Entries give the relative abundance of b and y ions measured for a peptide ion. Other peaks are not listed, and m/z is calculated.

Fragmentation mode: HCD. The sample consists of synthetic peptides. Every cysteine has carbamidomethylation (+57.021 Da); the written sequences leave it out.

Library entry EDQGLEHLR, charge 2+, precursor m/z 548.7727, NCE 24
m/z:175.119 | ab:290 | annotation:y1; m/z:245.077 | ab:50 | annotation:b2; m/z:288.203 | ab:230 | annotation:y2
m/z:362.709 | ab:110 | annotation:y6++; m/z:373.135 | ab:130 | annotation:b3; m/z:425.262 | ab:460 | annotation:y3
m/z:426.738 | ab:999 | annotation:y7++; m/z:430.157 | ab:60 | annotation:b4; m/z:484.251 | ab:420 | annotation:y8++
m/z:543.241 | ab:100 | annotation:b5; m/z:554.305 | ab:839 | annotation:y4; m/z:667.389 | ab:240 | annotation:y5
m/z:724.410 | ab:899 | annotation:y6; m/z:809.342 | ab:40 | annotation:b7; m/z:852.469 | ab:230 | annotation:y7
m/z:922.427 | ab:200 | annotation:b8; m/z:967.496 | ab:50 | annotation:y8

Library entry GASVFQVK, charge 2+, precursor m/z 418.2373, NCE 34
m/z:129.066 | ab:380 | annotation:b2; m/z:147.113 | ab:170 | annotation:y1; m/z:216.098 | ab:130 | annotation:b3
m/z:246.181 | ab:410 | annotation:y2; m/z:310.692 | ab:20 | annotation:y5++; m/z:374.240 | ab:120 | annotation:y3
m/z:462.235 | ab:100 | annotation:b5; m/z:521.308 | ab:999 | annotation:y4; m/z:620.377 | ab:190 | annotation:y5
m/z:707.409 | ab:320 | annotation:y6

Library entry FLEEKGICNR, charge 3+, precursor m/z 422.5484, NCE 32
m/z:175.119 | ab:190 | annotation:y1; m/z:261.160 | ab:100 | annotation:b2; m/z:289.162 | ab:90 | annotation:y2
m/z:374.200 | ab:270 | annotation:y6++; m/z:438.721 | ab:100 | annotation:y7++; m/z:449.193 | ab:360 | annotation:y3
m/z:503.243 | ab:120 | annotation:y8++; m/z:559.785 | ab:150 | annotation:y9++; m/z:562.277 | ab:150 | annotation:y4
m/z:619.298 | ab:999 | annotation:y5; m/z:747.393 | ab:280 | annotation:y6; m/z:876.436 | ab:140 | annotation:y7
m/z:1005.478 | ab:30 | annotation:y8

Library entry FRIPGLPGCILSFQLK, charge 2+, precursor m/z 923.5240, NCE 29
m/z:147.113 | ab:559 | annotation:y1; m/z:260.197 | ab:759 | annotation:y2; m/z:304.177 | ab:240 | annotation:b2
m/z:388.255 | ab:200 | annotation:y3; m/z:417.261 | ab:290 | annotation:b3; m/z:499.766 | ab:110 | annotation:b9++
m/z:535.324 | ab:210 | annotation:y4; m/z:556.308 | ab:200 | annotation:b10++; m/z:571.335 | ab:80 | annotation:b5
m/z:612.850 | ab:130 | annotation:b11++; m/z:622.356 | ab:430 | annotation:y5; m/z:656.366 | ab:230 | annotation:b12++
m/z:684.419 | ab:999 | annotation:b6; m/z:715.397 | ab:110 | annotation:y13++; m/z:735.440 | ab:180 | annotation:y6
m/z:793.929 | ab:400 | annotation:b14++; m/z:850.471 | ab:350 | annotation:b15++; m/z:998.524 | ab:140 | annotation:b9
m/z:1111.608 | ab:370 | annotation:b10; m/z:1162.629 | ab:529 | annotation:y10; m/z:1224.692 | ab:410 | annotation:b11
m/z:1311.724 | ab:330 | annotation:b12; m/z:1429.787 | ab:380 | annotation:y13; m/z:1458.793 | ab:400 | annotation:b13
m/z:1542.871 | ab:100 | annotation:y14; m/z:1586.851 | ab:460 | annotation:b14; m/z:1699.935 | ab:220 | annotation:b15

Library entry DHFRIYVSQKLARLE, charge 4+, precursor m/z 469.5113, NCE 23
m/z:148.060 | ab:250 | annotation:y1; m/z:253.093 | ab:250 | annotation:b2; m/z:301.187 | ab:250 | annotation:y5++
m/z:463.254 | ab:749 | annotation:b11+++; m/z:488.283 | ab:749 | annotation:y4; m/z:541.651 | ab:999 | annotation:y13+++
m/z:601.367 | ab:500 | annotation:y5

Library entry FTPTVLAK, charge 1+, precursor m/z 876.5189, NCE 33
m/z:147.113 | ab:130 | annotation:y1; m/z:218.150 | ab:150 | annotation:y2; m/z:249.123 | ab:130 | annotation:b2
m/z:331.234 | ab:460 | annotation:y3; m/z:430.302 | ab:220 | annotation:y4; m/z:447.224 | ab:150 | annotation:b4
m/z:546.292 | ab:190 | annotation:b5; m/z:628.403 | ab:999 | annotation:y6; m/z:659.376 | ab:110 | annotation:b6
m/z:729.451 | ab:60 | annotation:y7; m/z:730.413 | ab:70 | annotation:b7

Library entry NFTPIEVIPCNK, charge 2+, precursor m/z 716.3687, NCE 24
m/z:262.119 | ab:470 | annotation:b2; m/z:363.166 | ab:280 | annotation:b3; m/z:518.239 | ab:509 | annotation:y4
m/z:535.289 | ab:430 | annotation:y9++; m/z:585.813 | ab:280 | annotation:y10++; m/z:631.323 | ab:100 | annotation:y5
m/z:702.346 | ab:20 | annotation:b6; m/z:730.392 | ab:60 | annotation:y6; m/z:801.414 | ab:50 | annotation:b7
m/z:859.434 | ab:100 | annotation:y7; m/z:914.498 | ab:100 | annotation:b8; m/z:972.518 | ab:30 | annotation:y8
m/z:1069.571 | ab:999 | annotation:y9; m/z:1170.619 | ab:180 | annotation:y10

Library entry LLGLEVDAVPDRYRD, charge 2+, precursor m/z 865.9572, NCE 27
m/z:227.175 | ab:60 | annotation:b2; m/z:284.197 | ab:160 | annotation:b3; m/z:397.281 | ab:60 | annotation:b4
m/z:453.209 | ab:50 | annotation:y3; m/z:496.251 | ab:999 | annotation:y8++; m/z:526.324 | ab:90 | annotation:b5
m/z:553.765 | ab:60 | annotation:y9++; m/z:603.299 | ab:200 | annotation:y10++; m/z:609.310 | ab:370 | annotation:y4
m/z:625.392 | ab:70 | annotation:b6; m/z:667.820 | ab:40 | annotation:y11++; m/z:724.362 | ab:30 | annotation:y12++
m/z:740.419 | ab:300 | annotation:b7; m/z:752.873 | ab:210 | annotation:y13++; m/z:799.438 | ab:310 | annotation:b14++
m/z:809.415 | ab:230 | annotation:y14++; m/z:811.456 | ab:90 | annotation:b8; m/z:821.390 | ab:100 | annotation:y6
m/z:910.524 | ab:90 | annotation:b9; m/z:920.458 | ab:30 | annotation:y7; m/z:991.496 | ab:370 | annotation:y8
m/z:1106.522 | ab:30 | annotation:y9; m/z:1122.604 | ab:50 | annotation:b11; m/z:1205.591 | ab:40 | annotation:y10
m/z:1334.634 | ab:30 | annotation:y11

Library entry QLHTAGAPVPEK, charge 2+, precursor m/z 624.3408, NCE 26
m/z:147.113 | ab:130 | annotation:y1; m/z:242.150 | ab:20 | annotation:b2; m/z:276.155 | ab:50 | annotation:y2
m/z:373.208 | ab:999 | annotation:y3; m/z:379.209 | ab:160 | annotation:b3; m/z:388.706 | ab:10 | annotation:b8++
m/z:472.277 | ab:10 | annotation:y4; m/z:480.257 | ab:50 | annotation:b4; m/z:503.769 | ab:679 | annotation:y10++
m/z:551.294 | ab:90 | annotation:b5; m/z:560.311 | ab:40 | annotation:y11++; m/z:569.329 | ab:120 | annotation:y5
m/z:608.315 | ab:10 | annotation:b6; m/z:640.366 | ab:20 | annotation:y6; m/z:679.352 | ab:150 | annotation:b7
m/z:697.388 | ab:160 | annotation:y7; m/z:768.425 | ab:180 | annotation:y8; m/z:869.473 | ab:360 | annotation:y9
m/z:875.473 | ab:330 | annotation:b9; m/z:1006.532 | ab:250 | annotation:y10; m/z:1101.569 | ab:20 | annotation:b11

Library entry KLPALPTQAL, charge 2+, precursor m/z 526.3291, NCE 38
m/z:132.102 | ab:837 | annotation:y1; m/z:203.139 | ab:484 | annotation:y2; m/z:242.186 | ab:182 | annotation:b2
m/z:310.710 | ab:71 | annotation:b6++; m/z:331.198 | ab:81 | annotation:y3; m/z:339.239 | ab:40 | annotation:b3
m/z:361.234 | ab:50 | annotation:b7++; m/z:410.276 | ab:131 | annotation:b4; m/z:432.245 | ab:40 | annotation:y4
m/z:523.360 | ab:999 | annotation:b5; m/z:529.298 | ab:343 | annotation:y5; m/z:620.413 | ab:20 | annotation:b6
m/z:642.382 | ab:40 | annotation:y6; m/z:721.461 | ab:172 | annotation:b7; m/z:810.472 | ab:30 | annotation:y8
m/z:849.519 | ab:172 | annotation:b8; m/z:920.556 | ab:61 | annotation:b9

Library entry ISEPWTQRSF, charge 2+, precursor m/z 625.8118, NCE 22
m/z:201.123 | ab:150 | annotation:b2; m/z:253.118 | ab:30 | annotation:y2; m/z:330.166 | ab:80 | annotation:b3
m/z:409.219 | ab:80 | annotation:y3; m/z:412.706 | ab:30 | annotation:y6++; m/z:427.219 | ab:40 | annotation:b4
m/z:461.233 | ab:959 | annotation:y7++; m/z:499.756 | ab:10 | annotation:b8++; m/z:525.754 | ab:230 | annotation:y8++
m/z:537.278 | ab:90 | annotation:y4; m/z:543.272 | ab:70 | annotation:b9++; m/z:569.270 | ab:70 | annotation:y9++
m/z:613.298 | ab:30 | annotation:b5; m/z:638.326 | ab:180 | annotation:y5; m/z:824.405 | ab:120 | annotation:y6
m/z:842.404 | ab:20 | annotation:b7; m/z:921.458 | ab:999 | annotation:y7; m/z:998.505 | ab:30 | annotation:b8
m/z:1050.500 | ab:150 | annotation:y8; m/z:1137.532 | ab:160 | annotation:y9

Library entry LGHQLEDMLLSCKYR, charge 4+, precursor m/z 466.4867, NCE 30
m/z:175.119 | ab:100 | annotation:y1; m/z:218.619 | ab:20 | annotation:b4++; m/z:308.172 | ab:130 | annotation:b3
m/z:313.658 | ab:70 | annotation:y4++; m/z:338.182 | ab:140 | annotation:y2; m/z:339.682 | ab:50 | annotation:b6++
m/z:357.174 | ab:280 | annotation:y5++; m/z:397.196 | ab:80 | annotation:b7++; m/z:413.716 | ab:450 | annotation:y6++
m/z:436.230 | ab:280 | annotation:b4; m/z:462.716 | ab:30 | annotation:b8++; m/z:466.277 | ab:170 | annotation:y3
m/z:470.258 | ab:440 | annotation:y7++; m/z:535.778 | ab:230 | annotation:y8++; m/z:549.314 | ab:200 | annotation:b5
m/z:564.945 | ab:30 | annotation:y13+++; m/z:583.952 | ab:220 | annotation:y14+++; m/z:593.291 | ab:410 | annotation:y9++
m/z:626.308 | ab:250 | annotation:y4; m/z:657.813 | ab:120 | annotation:y10++; m/z:678.357 | ab:50 | annotation:b6
m/z:713.340 | ab:999 | annotation:y5; m/z:714.355 | ab:370 | annotation:y11++; m/z:778.384 | ab:90 | annotation:y12++
m/z:793.384 | ab:160 | annotation:b7; m/z:826.424 | ab:579 | annotation:y6; m/z:924.424 | ab:130 | annotation:b8
m/z:939.508 | ab:180 | annotation:y7; m/z:1037.508 | ab:10 | annotation:b9

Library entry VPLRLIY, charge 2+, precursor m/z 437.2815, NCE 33
m/z:182.081 | ab:300 | annotation:y1; m/z:197.128 | ab:60 | annotation:b2; m/z:290.202 | ab:20 | annotation:b5++
m/z:295.165 | ab:30 | annotation:y2; m/z:387.747 | ab:789 | annotation:y6++; m/z:466.314 | ab:80 | annotation:b4
m/z:564.350 | ab:190 | annotation:y4; m/z:579.398 | ab:110 | annotation:b5; m/z:677.434 | ab:619 | annotation:y5
m/z:692.482 | ab:70 | annotation:b6; m/z:774.487 | ab:999 | annotation:y6

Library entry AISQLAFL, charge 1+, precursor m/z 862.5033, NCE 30
m/z:185.128 | ab:460 | annotation:b2; m/z:272.160 | ab:130 | annotation:b3; m/z:279.170 | ab:240 | annotation:y2
m/z:400.219 | ab:999 | annotation:b4; m/z:513.303 | ab:330 | annotation:b5; m/z:584.340 | ab:350 | annotation:b6
m/z:731.409 | ab:170 | annotation:b7